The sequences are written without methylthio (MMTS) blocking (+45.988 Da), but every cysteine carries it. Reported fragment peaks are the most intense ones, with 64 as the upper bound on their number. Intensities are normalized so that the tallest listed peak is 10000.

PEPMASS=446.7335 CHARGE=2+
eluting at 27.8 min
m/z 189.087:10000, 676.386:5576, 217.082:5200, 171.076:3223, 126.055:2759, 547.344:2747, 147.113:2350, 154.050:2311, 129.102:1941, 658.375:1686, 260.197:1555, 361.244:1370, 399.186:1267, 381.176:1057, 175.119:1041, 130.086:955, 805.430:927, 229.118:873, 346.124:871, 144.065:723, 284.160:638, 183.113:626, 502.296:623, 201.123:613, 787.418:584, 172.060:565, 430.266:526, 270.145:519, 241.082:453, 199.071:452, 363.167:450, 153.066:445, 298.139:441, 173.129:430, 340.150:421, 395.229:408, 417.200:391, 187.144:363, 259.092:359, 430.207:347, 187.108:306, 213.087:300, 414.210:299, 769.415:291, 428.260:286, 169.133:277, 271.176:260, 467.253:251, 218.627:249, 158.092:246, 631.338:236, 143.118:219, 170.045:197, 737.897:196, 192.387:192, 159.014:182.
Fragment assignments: 129.102: y1-H2O, 130.086: y1-NH3, 147.113: y1, 187.108: VS internal, 189.087: a2, 199.071: b2-H2O, 201.123: EV-CO internal, 217.082: b2, 229.118: EV internal, 241.082: EE-H2O internal, 259.092: EE internal, 260.197: y2, 346.124: b3, 361.244: y3, 417.200: EVST internal, 430.266: y4-H2O, 547.344: y5, 658.375: y6-H2O, 676.386: y6, 787.418: y7-H2O, 805.430: y7
Suggested sequence: SEEVSTLK - 99%
Theoretical neutral mass: 891.4549 Da
Error: -2.8 ppm
Intensity explained: 64%
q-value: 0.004
Order taken from the database: V4-S5

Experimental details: The sample was obtained from Marchantia polymorpha. Proteolysis was carried out with trypsin. Instrument: Orbitrap Exploris 480, HCD.